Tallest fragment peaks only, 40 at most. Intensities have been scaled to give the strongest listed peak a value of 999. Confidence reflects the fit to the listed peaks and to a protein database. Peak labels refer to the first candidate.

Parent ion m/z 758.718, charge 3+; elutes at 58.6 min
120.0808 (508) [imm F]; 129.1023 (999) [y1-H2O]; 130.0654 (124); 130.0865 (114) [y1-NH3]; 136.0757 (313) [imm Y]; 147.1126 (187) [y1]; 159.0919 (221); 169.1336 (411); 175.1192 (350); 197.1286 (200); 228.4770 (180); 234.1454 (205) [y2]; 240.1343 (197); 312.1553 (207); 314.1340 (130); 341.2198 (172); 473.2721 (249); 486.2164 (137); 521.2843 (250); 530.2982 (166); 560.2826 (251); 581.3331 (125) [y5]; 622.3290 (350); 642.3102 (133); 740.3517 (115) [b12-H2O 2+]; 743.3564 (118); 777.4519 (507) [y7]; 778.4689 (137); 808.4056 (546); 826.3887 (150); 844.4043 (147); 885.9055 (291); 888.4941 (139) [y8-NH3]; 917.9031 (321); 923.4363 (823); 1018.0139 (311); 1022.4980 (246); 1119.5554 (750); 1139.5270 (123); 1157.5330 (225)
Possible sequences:
* ISDFHETYTFKQPVFTVSK [about even]
Measured neutral mass: 2273.132 Da
Looks chimeric with: EKTPSAETPSEPVDWTFAQR, charge 3, m/z 759.37; its peaks: 175.1192 is y1; 521.2843 is y4; 622.3290 is y5; 743.3564 is b7; 808.4056 is y6; 844.4043 is b8; 923.4363 is y7; 1119.5554 is y9; 1157.5330 is b11

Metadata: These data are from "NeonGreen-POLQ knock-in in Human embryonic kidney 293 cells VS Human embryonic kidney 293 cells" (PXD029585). The biological material was derived from Homo sapiens. Conditions of this sample: strain: HEK-293T; material: nuclear extract; extract: mNeonGreen-Trap immunoprecipitation. Cleaved with trypsin. Measured on Orbitrap Exploris 480 (HCD).